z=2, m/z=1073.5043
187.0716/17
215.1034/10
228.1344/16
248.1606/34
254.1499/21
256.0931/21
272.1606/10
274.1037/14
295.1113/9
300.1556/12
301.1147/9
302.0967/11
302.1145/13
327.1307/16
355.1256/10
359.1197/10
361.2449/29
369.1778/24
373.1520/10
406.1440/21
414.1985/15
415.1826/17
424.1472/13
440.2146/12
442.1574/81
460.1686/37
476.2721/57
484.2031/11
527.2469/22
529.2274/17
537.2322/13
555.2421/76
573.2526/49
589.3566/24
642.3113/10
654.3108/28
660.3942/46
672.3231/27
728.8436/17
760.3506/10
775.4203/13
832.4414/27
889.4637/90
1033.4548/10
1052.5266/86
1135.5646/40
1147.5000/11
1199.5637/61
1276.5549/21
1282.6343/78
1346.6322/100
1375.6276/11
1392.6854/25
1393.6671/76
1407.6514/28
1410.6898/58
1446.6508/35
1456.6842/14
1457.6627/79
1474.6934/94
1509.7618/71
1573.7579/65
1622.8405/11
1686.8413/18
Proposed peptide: DADGTLVQFM(ox)YGGDAIDITK
Match confidence: secure, 99%
Also possible: -
Mods: oxidation on M10
Formula: C93H144N22O34S
Monoisotopic mass: 2144.9936 Da
Mass error: +0.2 ppm
Bonds covered: 17 of 19
Protein: DNA-directed RNA polymerase I subunit RPA190 (RPA190, P10964)
Taxon: Saccharomyces cerevisiae
Precursor neutral mass: 2144.994 Da
Peaks accounted for:
y12: 1346.6322
y13: 1474.6934
y9: 889.4637
y10: 1052.5266
b5-18: 442.1574
y13-17: 1457.6627
y12-64: 1282.6343
b6-18: 555.2421
y14-64: 1509.7618
y14: 1573.7579
y11: 1199.5637
y13-64: 1410.6898
y4: 476.2721
b6: 573.2526
y6: 660.3942
y11-64: 1135.5646
b5: 460.1686
y2: 248.1606
y3: 361.2449
b7-18: 654.3108
b7: 672.3231
y8: 832.4414
y5: 589.3566
internal GTL-18: 254.1499
y15: 1686.8413
b2: 187.0716
y13-18^2: 728.8436
internal DAID: 415.1826
internal VQ: 228.1344
y13-18: 1456.6842
a3: 274.1037
y7: 775.4203
internal DAI: 300.1556
y15-64: 1622.8405
b3: 302.0967
b4: 359.1197
internal GTL: 272.1606
internal FM(ox): 295.1113
internal GGDA: 301.1147

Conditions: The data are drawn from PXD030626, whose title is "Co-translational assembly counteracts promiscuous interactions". Biological source: Saccharomyces cerevisiae. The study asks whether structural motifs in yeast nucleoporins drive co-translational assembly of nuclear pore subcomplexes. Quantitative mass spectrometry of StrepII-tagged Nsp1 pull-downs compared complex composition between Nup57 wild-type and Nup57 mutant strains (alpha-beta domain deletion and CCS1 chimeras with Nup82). Sample conditions: material: affinity pull-down eluate. Protease: trypsin. The instrument in this experiment was Orbitrap Fusion Lumos. Fragment m/z values are singly charged equivalents where a charge could be assigned, and as recorded otherwise.